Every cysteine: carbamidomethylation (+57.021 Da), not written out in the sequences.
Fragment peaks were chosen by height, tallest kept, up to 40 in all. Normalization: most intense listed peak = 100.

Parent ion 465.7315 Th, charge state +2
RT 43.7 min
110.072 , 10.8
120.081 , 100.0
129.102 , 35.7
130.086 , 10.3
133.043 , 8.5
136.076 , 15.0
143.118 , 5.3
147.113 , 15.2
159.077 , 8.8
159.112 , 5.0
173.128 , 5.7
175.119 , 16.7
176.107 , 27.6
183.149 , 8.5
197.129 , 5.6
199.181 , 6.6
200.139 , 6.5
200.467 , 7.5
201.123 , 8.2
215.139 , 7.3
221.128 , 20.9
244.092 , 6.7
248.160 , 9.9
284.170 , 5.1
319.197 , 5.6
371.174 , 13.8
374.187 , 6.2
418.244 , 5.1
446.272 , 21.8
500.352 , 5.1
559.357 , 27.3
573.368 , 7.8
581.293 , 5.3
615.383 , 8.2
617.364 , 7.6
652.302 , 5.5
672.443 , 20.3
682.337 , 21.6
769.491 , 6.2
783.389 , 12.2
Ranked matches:
* FTTDFATK	high, 99%
PTMs: none; Formula: C43H63N9O14; Theoretical neutral mass: 929.4494 Da; Precursor mass error: -1.1 ppm; Share of listed intensity explained: 44%; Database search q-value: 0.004; Organism: Tenebrio molitor; Order not shown by the fragments: D4-F5
Peak identities: {"147.113": "y1", "248.160": "y2", "319.197": "y3", "581.293": "y5", "682.337": "y6", "783.389": "y7", "129.102": "y1-18", "130.086": "y1-17", "221.128": "a2", "120.081": "imm(F)"}
Likely also present: CPIIAVTR [z=2] - y1 175.119, b3 371.174, y4 446.272, y5 559.357, y6 672.443, y7 769.491

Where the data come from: The sample is from Tenebrio molitor. Sample details: material: ovary; time: 1 days post-eclosion. The proteins were cleaved with trypsin. Precursors were fragmented using HCD; instrument: Q Exactive HF.